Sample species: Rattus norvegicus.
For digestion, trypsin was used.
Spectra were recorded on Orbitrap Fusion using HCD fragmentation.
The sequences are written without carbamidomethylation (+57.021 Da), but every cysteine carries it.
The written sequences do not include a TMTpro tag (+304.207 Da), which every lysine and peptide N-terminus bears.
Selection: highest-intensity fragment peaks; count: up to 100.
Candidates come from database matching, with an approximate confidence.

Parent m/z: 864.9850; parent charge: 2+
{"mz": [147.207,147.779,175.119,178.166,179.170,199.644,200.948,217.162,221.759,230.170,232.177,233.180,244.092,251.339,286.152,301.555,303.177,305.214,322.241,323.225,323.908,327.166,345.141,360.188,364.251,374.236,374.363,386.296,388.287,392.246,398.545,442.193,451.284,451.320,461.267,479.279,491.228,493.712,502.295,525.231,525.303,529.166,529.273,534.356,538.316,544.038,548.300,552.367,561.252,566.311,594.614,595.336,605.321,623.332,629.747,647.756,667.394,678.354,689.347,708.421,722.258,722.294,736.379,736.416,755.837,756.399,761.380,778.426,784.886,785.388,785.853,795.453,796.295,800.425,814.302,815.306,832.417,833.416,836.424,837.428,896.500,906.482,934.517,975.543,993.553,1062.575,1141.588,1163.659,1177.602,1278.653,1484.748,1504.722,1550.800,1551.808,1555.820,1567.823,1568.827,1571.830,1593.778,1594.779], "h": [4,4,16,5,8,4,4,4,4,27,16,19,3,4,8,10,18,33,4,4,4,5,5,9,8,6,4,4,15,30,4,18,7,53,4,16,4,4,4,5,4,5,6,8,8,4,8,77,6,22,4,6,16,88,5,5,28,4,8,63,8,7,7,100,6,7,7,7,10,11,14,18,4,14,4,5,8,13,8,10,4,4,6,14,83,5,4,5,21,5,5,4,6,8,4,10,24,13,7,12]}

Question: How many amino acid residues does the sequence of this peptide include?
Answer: 11 residues in total.

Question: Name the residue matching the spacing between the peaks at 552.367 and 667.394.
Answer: Taking the difference yields 115.027, in agreement with aspartate (D), residue mass 115.027.

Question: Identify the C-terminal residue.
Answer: Lysine [K].

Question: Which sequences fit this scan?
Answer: SSSGLPTQDTK
P(correct): 99%
Other possibilities: nothing close

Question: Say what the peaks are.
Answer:
736.416  b5
623.332  b4
993.553  y6
552.367  y2
708.421  a5
451.320  y1
305.214  whole tag
392.246  b1
667.394  y3
566.311  b3
1177.602  b9
442.193  int PTQD
795.453  y4
479.279  b2
605.321  b4-18
975.543  y6-18
364.251  a1
534.356  y2-18
548.300  b3-18
538.316  a3
778.426  y4-17
451.284  a2
595.336  a4
934.517  b7
1163.659  y8
1278.653  b10
327.166  int PTQ
1062.575  b8
345.141  int TQD
461.267  b2-18
896.500  y5
244.092  int QD

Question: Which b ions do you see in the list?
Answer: b1, b2, b3, b4, b5, b7, b8, b9 and b10.